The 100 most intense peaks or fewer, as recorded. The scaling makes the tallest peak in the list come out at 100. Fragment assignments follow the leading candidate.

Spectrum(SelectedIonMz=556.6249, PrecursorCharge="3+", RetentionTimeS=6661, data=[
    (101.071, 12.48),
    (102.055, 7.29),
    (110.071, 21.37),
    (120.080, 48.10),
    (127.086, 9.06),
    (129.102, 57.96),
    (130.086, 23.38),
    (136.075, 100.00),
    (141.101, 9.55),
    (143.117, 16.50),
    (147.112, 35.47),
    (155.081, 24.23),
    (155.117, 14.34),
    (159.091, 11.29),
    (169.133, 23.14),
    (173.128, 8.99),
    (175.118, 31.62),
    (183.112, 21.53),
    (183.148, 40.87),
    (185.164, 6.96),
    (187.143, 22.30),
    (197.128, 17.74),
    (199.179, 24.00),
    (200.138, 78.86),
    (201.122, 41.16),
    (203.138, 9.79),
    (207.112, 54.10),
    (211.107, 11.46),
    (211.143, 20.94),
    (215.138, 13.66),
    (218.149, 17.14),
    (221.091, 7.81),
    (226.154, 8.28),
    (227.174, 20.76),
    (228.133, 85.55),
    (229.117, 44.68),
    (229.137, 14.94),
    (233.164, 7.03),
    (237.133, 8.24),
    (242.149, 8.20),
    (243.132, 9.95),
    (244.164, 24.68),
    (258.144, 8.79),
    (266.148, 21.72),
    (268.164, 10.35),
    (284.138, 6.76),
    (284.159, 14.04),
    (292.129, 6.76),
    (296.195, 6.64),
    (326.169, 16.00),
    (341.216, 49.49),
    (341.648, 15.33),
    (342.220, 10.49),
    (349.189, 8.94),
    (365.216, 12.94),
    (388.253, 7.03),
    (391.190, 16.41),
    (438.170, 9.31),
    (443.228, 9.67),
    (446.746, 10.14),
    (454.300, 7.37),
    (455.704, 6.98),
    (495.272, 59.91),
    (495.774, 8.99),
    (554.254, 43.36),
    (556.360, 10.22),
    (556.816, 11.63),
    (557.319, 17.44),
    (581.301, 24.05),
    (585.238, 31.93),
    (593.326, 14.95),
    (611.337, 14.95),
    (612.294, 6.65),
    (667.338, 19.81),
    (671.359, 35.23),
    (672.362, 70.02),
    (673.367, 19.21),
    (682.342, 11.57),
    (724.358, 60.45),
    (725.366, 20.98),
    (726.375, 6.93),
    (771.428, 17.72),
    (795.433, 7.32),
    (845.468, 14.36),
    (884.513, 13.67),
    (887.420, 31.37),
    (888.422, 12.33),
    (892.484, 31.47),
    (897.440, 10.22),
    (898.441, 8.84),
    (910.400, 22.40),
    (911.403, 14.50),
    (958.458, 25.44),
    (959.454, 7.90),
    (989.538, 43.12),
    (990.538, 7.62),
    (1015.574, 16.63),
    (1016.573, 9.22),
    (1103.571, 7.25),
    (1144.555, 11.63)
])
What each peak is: 102.055 E immonium, 136.075 Y immonium, 175.118 y(1), 201.122 a(2), 211.107 b(2)-H2O, 229.117 b(2), 258.144 int(SVA), 266.148 int(PVS-H2O), 284.159 int(PVS), 292.129 int(AYG), 296.195 int(VPV), 326.169 int(EVP), 391.190 y(3), 554.254 y(4), 593.326 b(6)-H2O, 611.337 b(6), 667.338 y(5), 724.358 y(6), 725.366 y(6) iso1, 726.375 y(6) iso2, 887.420 y(7), 888.422 y(7) iso1, 958.458 y(8), 959.454 y(8) iso1, 1144.555 y(10)
Candidates, best first:
#1 VEVPVSVAYGLYSER, probability 99%
PTMs: none | Chemical formula: C76H118N18O24 | Calculated monoisotopic mass: 1666.8566 Da | Mass error: -2.3 ppm | Intensity explained: 28% | Bonds covered: 10 of 14 | Order not fixed by the main ion series: V1-E2, V3-V5, S13-E14
Probably co-isolated: NLILLNPPLTPEHAK (3+), giving 147.112 y(1), 218.149 y(2), 228.133 b(2), 341.216 b(3), 454.300 b(4), 581.301 y(5), 795.433 y(7), 892.484 y(8), 989.538 y(9)

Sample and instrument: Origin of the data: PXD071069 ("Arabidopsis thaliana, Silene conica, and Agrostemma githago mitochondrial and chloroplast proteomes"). Sample conditions: organism: Arabidopsis thaliana; strain: Col-0; material: purified chloroplasts from rosette leaves; time: about 9 weeks after sowing; medium: potting mix, short day (10 h light); extract: PreOmics iST lysis, S-trap tryptic digest. Cleaved with trypsin. The spectra come from Q Exactive HF, and fragmentation was by HCD.